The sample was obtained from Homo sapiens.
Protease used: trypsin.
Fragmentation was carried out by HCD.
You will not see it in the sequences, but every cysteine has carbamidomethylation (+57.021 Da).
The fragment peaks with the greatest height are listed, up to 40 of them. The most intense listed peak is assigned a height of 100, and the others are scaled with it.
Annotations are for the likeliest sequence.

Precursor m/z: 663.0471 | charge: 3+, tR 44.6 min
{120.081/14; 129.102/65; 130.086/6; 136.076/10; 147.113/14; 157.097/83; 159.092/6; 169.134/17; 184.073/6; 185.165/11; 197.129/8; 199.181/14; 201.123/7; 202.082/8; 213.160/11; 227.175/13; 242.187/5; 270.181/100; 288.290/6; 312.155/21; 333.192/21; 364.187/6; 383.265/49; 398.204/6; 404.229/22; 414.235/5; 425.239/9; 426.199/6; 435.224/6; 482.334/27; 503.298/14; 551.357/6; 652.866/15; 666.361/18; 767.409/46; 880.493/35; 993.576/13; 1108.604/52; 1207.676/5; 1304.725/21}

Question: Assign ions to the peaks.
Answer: 147.113 y1, 333.192 y2, 404.229 y3, 503.298 y4, 666.361 y5, 767.409 y6, 880.493 y7, 993.576 y8, 1108.604 y9, 1207.676 y10, 1304.725 y11, 652.866 y11++, 157.097 b1, 270.181 b2, 383.265 b3, 482.334 b4, 130.086 y1-NH3, 551.357 b5-H2O, 129.102 a1, 242.187 a2, 169.134 PV-CO internal, 184.073 SN-H2O internal, 185.165 IV-CO internal, 197.129 PV internal, 199.181 LI-CO internal, 202.082 SN internal, 213.160 IV internal, 227.175 LI internal, 312.155 PVD internal, 364.187 TYV internal, 398.204 VSNP internal, 414.235 IVSN internal, 425.239 PVDI internal, 426.199 NPVD internal, 435.224 TYVA internal, 136.076 imm(Y), 159.092 imm(W)

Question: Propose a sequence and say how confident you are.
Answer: (carb)-LLIVSNPVDILTYVAWK
Match probability: 98%